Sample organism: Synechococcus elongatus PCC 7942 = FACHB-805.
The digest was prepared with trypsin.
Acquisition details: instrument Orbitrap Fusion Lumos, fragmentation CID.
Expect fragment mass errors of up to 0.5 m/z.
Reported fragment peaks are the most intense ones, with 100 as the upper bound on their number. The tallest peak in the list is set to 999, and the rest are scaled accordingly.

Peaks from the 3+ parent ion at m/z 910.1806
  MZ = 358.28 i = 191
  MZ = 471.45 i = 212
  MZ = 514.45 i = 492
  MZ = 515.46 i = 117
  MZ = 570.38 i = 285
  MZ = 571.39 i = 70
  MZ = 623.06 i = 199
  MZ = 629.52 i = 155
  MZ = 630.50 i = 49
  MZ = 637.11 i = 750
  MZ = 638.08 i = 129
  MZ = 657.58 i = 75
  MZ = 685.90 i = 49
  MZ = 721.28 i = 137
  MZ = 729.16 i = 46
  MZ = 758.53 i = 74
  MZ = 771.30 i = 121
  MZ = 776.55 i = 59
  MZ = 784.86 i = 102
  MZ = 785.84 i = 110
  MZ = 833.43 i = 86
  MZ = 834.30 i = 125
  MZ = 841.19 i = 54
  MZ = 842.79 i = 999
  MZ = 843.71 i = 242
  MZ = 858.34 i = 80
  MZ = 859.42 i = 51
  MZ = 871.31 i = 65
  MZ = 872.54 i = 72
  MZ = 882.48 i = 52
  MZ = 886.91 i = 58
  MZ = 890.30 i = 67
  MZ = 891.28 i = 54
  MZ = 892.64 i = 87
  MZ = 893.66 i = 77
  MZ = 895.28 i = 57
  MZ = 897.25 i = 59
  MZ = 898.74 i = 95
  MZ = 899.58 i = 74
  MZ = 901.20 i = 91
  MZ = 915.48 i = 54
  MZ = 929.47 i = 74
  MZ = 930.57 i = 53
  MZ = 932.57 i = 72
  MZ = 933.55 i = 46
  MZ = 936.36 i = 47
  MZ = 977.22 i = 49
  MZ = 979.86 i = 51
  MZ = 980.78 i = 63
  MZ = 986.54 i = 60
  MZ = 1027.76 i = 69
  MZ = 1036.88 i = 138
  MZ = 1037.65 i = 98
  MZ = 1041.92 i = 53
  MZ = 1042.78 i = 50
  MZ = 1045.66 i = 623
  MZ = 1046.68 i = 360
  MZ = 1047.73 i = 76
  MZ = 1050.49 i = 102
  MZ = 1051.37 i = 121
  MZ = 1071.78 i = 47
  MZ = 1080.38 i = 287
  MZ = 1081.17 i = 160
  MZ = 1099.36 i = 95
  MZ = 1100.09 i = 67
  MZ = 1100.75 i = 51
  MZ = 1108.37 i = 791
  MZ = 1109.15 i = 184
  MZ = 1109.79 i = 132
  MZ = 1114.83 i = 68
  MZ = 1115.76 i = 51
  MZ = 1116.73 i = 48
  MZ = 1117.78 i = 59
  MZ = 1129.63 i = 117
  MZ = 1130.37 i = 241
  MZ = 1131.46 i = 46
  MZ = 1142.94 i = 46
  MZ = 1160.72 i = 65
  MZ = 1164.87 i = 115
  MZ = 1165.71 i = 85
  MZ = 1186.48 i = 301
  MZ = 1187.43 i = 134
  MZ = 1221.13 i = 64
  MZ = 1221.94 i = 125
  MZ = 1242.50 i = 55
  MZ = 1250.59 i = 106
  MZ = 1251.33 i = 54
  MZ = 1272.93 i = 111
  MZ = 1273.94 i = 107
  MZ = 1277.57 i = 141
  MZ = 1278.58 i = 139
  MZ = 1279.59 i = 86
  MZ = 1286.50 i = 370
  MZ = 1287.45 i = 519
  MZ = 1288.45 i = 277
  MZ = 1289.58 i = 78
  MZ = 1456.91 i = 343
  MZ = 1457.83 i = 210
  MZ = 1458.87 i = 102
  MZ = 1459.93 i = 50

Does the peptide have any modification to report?
Yes, it has a TMT 6/10/11-plex tag on the N-terminus and a TMT 6/10/11-plex tag on K8.

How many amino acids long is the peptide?
Its length is 21 residues.

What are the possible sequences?
#1 [TMT6plex]-QLVSNSGK[TMT6plex]PAQDSSIEDLILR (0.99)

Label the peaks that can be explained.
y4+ at 514.45; y5+ at 629.52; y6+ at 758.53; y9+ at 1045.66; y10+ at 1160.72; y13+ at 1456.91; y13++ at 729.16; y15++ at 936.36; y16++ at 979.86; y17++ at 1036.88; y18++ at 1080.38; y19++ at 1129.63; y20++ at 1186.48; b1+ at 358.28; b2+ at 471.45; b3+ at 570.38; b4+ at 657.58; b7+ at 915.48; b8+ at 1272.93; b8++ at 637.11; b10++ at 721.28; b12++ at 842.79; b16++ at 1050.49; b17++ at 1108.37; b18++ at 1164.87; b17-H2O++ at 1099.36; y14-H2O++ or b7-NH3+ at 898.74; y4+ 13C at 515.46; b3+ 13C at 571.39; y5+ 13C at 630.50; y9+ 13C at 1046.68; b8+ 13C at 1273.94; y13+ 13C at 1457.83

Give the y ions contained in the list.
y4, y5, y6, y9, y10, y13, y15, y16, y17, y18, y19 and y20.

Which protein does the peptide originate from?
NADPH-dependent FMN reductase-like domain-containing protein (Synpcc7942_1375, Q31NG4), residues 143 to 163.